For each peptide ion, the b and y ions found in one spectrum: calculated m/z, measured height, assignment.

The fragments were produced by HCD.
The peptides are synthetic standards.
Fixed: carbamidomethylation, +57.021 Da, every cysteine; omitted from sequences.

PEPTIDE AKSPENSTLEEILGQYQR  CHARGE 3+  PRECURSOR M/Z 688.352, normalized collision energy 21
1) 651.321/100% <y5>
2) 764.405/31% <y6>
3) 650.325/27% <b12++>
4) 594.299/21% <y4>
5) 593.783/21% <b11++>
6) 706.867/17% <b13++>
7) 382.706/11% <y6++>
8) 466.241/9% <y3>
9) 1186.559/8% <b11>
10) 1299.643/6% <b12>
11) 200.139/6% <b2>
12) 175.119/6% <y1>
13) 303.178/5% <y2>
14) 877.489/5% <y7>
15) 439.248/4% <y7++>
16) 529.262/4% <b10++>
17) 735.378/3% <b14++>
18) 1006.532/3% <y8>
19) 799.407/2% <b15++>
20) 1057.516/2% <b10>
21) 928.473/2% <b9>
22) 627.310/2% <b6>
23) 944.968/1% <b17++>
24) 815.389/1% <b8>
25) 880.939/1% <b16++>
26) 503.769/1% <y8++>
27) 326.164/1% <y5++>
28) 568.291/1% <y9++>
29) 297.653/1% <y4++>
30) 1135.574/1% <y9>
31) 932.458/1% <y16++>
32) 513.267/1% <b5>
33) 287.171/1% <b3>
34) 714.342/1% <b7>
35) 464.740/1% <b9++>
36) 888.942/1% <y15++>
37) 624.833/1% <y10++>
38) 408.198/1% <b8++>
39) 675.357/1% <y11++>
40) 1412.727/1% <b13>
41) 718.873/1% <y12++>
42) 1248.658/1% <y10>
43) 1469.748/1% <b14>
44) 384.224/1% <b4>
45) 775.894/1% <y13++>

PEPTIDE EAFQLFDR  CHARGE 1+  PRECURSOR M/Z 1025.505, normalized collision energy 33
1) 175.119/100% <y1>
2) 476.214/31% <b4>
3) 896.462/28% <y7>
4) 348.155/16% <b3>
5) 589.298/16% <b5>
6) 201.087/12% <b2>
7) 550.298/9% <y4>
8) 290.146/8% <y2>
9) 437.214/8% <y3>
10) 678.357/5% <y5>
11) 825.425/3% <y6>
12) 736.366/3% <b6>

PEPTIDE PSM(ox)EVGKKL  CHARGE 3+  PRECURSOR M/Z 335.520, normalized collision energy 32
1) 260.197/100% <y2>
2) 445.313/70% <y4>
3) 461.170/45% <b4>
4) 332.127/37% <b3>
5) 185.092/35% <b2>
6) 132.102/30% <y1>
7) 544.382/20% <y5>
8) 673.424/19% <y6>
9) 388.292/12% <y3>
10) 223.160/6% <y4++>

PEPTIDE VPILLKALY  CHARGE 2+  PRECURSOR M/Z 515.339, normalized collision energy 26
1) 465.805/100% <y8++>
2) 182.081/33% <y1>
3) 720.465/12% <y6>
4) 833.549/11% <y7>
5) 197.128/11% <b2>
6) 607.381/8% <y5>
7) 310.213/5% <b3>
8) 930.602/4% <y8>
9) 494.297/4% <y4>
10) 424.802/4% <b8++>
11) 423.297/3% <b4>
12) 848.597/3% <b8>
13) 417.278/3% <y7++>
14) 295.165/2% <y2>
15) 735.513/2% <b7>
16) 536.381/2% <b5>
17) 664.476/1% <b6>
18) 366.202/1% <y3>
19) 368.260/1% <b7++>

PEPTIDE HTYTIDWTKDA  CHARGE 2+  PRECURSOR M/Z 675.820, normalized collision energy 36
1) 239.114/100% <b2>
2) 731.336/59% <b6>
3) 333.177/58% <y3>
4) 503.225/19% <b4>
5) 434.225/15% <y4>
6) 616.309/12% <b5>

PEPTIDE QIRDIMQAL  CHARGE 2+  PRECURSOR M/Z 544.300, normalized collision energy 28
1) 885.461/100% <b7>
2) 757.403/98% <b6>
3) 203.139/57% <y2>
4) 443.234/53% <b7++>
5) 132.102/52% <y1>
6) 956.498/42% <b8>
7) 478.753/34% <b8++>
8) 626.362/33% <b5>
9) 846.450/8% <y7>
10) 331.198/7% <y3>
11) 242.150/5% <b2>

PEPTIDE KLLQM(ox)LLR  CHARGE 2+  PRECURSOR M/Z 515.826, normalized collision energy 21
1) 902.549/100% <y7>
2) 789.465/98% <y6>
3) 242.186/36% <b2>
4) 175.119/36% <y1>
5) 676.381/34% <y5>
6) 856.532/27% <b7>
7) 451.778/24% <y7++>
8) 548.323/19% <y4>
9) 355.270/17% <b3>
10) 288.203/12% <y2>
11) 483.329/9% <b4>
12) 401.287/7% <y3>
13) 395.236/7% <y6++>
14) 743.448/6% <b6>

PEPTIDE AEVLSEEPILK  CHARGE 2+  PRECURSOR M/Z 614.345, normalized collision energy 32
1) 201.087/100% <b2>
2) 300.155/50% <b3>
3) 815.451/48% <y7>
4) 470.334/37% <y4>
5) 928.535/29% <y8>
6) 1027.603/10% <y9>
7) 260.197/10% <y2>
8) 728.419/8% <y6>
9) 599.376/8% <y5>
10) 147.113/5% <y1>
11) 413.239/3% <b4>
12) 300.192/2% <y5++>
13) 464.771/1% <y8++>
14) 373.281/1% <y3>
15) 500.271/1% <b5>
16) 408.229/1% <y7++>
17) 758.357/1% <b7>
18) 1156.646/1% <y10>
19) 514.305/1% <y9++>
20) 629.314/1% <b6>
21) 855.409/1% <b8>
22) 968.494/1% <b9>
23) 364.713/1% <y6++>

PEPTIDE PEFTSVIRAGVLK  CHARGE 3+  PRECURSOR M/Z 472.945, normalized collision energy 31
1) 595.866/100% <y11++>
2) 660.388/67% <y12++>
3) 227.103/65% <b2>
4) 147.113/54% <y1>
5) 522.332/39% <y10++>
6) 942.609/37% <y9>
7) 529.785/20% <b10++>
8) 471.808/19% <y9++>
9) 756.509/19% <y7>
10) 260.197/17% <y2>
11) 1043.657/16% <y10>
12) 579.319/14% <b11++>
13) 1157.631/13% <b11>
14) 855.577/9% <y8>
15) 374.171/9% <b3>
16) 1058.563/7% <b10>
17) 643.425/6% <y6>
18) 428.292/4% <y8++>
19) 475.219/4% <b4>
20) 465.756/3% <b8++>
21) 416.287/3% <y4>
22) 635.861/3% <b12++>
23) 487.324/3% <y5>
24) 378.758/3% <y7++>
25) 501.274/2% <b9++>